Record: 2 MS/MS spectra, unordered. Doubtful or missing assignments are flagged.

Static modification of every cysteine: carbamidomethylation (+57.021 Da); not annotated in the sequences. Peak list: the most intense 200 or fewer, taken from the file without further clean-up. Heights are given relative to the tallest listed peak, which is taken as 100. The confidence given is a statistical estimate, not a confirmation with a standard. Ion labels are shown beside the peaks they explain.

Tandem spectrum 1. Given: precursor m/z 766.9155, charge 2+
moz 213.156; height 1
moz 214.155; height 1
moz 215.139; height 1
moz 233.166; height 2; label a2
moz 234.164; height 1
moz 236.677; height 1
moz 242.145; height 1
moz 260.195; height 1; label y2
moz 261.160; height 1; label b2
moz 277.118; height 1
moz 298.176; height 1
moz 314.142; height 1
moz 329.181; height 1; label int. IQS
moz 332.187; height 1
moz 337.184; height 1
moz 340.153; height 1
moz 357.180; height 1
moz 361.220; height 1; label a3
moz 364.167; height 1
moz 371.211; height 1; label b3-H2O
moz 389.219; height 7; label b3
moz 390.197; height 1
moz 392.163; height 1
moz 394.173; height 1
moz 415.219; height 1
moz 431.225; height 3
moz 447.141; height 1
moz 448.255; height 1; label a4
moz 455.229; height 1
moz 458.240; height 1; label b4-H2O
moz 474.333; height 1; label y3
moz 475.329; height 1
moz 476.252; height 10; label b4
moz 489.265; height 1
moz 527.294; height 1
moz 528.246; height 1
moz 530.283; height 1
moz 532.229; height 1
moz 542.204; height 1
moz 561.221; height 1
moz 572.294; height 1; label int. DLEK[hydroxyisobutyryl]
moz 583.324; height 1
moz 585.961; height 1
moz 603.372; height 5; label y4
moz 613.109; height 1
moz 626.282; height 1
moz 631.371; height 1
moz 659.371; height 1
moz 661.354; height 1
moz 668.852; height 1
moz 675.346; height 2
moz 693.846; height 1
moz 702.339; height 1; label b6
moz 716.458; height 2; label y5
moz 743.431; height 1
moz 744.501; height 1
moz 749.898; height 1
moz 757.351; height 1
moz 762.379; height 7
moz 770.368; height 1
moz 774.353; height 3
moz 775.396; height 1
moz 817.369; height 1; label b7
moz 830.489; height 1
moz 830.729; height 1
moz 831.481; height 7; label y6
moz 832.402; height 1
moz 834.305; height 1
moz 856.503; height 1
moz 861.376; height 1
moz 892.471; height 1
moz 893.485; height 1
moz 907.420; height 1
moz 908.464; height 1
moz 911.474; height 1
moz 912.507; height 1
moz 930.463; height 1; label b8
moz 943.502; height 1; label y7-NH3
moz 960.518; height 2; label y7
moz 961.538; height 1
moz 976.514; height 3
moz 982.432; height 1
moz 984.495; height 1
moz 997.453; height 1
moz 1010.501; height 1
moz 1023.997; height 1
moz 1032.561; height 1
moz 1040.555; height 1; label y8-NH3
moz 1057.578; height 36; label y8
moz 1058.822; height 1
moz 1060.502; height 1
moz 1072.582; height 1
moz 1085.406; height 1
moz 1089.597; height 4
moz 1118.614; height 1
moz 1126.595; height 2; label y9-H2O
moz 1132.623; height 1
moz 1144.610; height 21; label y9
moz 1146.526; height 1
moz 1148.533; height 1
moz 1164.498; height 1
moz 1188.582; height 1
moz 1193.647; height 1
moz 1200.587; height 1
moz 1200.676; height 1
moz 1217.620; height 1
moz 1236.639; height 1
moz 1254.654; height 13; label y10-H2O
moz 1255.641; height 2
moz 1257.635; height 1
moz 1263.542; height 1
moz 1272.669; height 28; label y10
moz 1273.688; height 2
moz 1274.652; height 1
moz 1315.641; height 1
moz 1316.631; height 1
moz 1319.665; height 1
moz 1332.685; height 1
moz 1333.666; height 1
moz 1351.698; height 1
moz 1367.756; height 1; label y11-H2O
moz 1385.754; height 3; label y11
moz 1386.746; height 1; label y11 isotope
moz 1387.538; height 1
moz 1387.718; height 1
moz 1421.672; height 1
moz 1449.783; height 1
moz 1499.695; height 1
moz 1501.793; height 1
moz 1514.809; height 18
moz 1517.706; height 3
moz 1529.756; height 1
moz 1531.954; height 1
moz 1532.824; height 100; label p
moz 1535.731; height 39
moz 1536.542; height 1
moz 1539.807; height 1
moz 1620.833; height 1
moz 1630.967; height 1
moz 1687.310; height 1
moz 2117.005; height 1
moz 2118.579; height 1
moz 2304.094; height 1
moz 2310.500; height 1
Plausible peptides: {"FIQSPEDLEK[hydroxyisobutyryl]LK": 0.80, "FIQSPEDLEKLK[hydroxyisobutyryl]": 0.05, "other": 0.15}

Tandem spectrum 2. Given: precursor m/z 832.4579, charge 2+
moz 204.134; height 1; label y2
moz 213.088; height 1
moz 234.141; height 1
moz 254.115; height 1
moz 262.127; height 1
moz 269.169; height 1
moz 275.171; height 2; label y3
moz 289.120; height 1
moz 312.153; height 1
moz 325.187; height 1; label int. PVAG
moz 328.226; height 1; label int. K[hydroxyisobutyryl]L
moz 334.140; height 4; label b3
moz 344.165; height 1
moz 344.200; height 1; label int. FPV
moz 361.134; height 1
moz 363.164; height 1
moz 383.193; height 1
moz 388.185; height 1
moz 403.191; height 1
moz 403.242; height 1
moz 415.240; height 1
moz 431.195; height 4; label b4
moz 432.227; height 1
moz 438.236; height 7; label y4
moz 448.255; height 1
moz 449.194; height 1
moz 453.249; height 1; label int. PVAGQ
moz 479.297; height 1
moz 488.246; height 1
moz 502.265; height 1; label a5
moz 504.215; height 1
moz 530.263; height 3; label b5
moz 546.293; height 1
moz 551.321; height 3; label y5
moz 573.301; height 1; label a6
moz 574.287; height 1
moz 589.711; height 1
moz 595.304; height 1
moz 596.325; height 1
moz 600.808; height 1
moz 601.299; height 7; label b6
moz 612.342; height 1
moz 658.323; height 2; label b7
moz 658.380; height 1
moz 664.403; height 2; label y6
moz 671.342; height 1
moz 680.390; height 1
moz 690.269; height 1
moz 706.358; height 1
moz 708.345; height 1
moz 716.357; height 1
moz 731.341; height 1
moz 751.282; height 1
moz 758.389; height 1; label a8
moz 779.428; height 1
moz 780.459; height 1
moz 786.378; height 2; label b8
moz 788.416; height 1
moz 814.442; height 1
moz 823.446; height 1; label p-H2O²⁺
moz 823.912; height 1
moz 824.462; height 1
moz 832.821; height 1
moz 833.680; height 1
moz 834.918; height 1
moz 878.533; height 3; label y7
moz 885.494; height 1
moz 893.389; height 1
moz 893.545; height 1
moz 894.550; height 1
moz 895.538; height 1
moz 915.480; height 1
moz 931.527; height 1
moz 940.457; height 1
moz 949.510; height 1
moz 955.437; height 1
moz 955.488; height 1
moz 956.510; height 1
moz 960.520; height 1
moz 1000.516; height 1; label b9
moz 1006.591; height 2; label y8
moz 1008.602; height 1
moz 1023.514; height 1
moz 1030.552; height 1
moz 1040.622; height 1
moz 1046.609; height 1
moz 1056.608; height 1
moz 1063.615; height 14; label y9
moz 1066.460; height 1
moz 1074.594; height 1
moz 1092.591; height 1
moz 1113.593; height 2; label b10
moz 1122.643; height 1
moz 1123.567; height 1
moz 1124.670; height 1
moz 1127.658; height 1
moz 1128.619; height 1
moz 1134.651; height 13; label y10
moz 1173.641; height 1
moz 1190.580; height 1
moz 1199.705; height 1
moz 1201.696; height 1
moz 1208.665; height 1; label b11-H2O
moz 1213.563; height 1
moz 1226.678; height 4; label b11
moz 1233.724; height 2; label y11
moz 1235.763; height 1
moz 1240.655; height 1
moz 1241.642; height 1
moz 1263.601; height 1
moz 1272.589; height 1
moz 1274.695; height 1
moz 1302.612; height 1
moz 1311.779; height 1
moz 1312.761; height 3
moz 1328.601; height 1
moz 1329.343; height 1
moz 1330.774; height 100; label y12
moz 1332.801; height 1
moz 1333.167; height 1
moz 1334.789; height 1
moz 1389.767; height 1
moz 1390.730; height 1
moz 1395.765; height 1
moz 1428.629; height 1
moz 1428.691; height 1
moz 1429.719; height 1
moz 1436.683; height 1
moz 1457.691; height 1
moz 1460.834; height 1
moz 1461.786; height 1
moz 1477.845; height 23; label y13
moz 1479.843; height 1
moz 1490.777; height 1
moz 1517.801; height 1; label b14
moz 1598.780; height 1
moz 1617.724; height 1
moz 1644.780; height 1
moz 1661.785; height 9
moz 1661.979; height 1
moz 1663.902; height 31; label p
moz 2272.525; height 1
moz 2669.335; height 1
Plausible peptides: {"DAFPVAGQK[hydroxyisobutyryl]LIYAGK": 0.90}

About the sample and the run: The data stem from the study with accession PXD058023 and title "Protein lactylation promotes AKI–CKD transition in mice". This sample is of Mus musculus origin. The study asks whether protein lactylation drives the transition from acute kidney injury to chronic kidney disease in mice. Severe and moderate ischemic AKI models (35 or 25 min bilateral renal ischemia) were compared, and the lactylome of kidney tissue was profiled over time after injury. Protein cleavage by trypsin. The instrument in this experiment was timsTOF Pro. Fragments with a clear isotope pattern were recalculated as singly charged ions.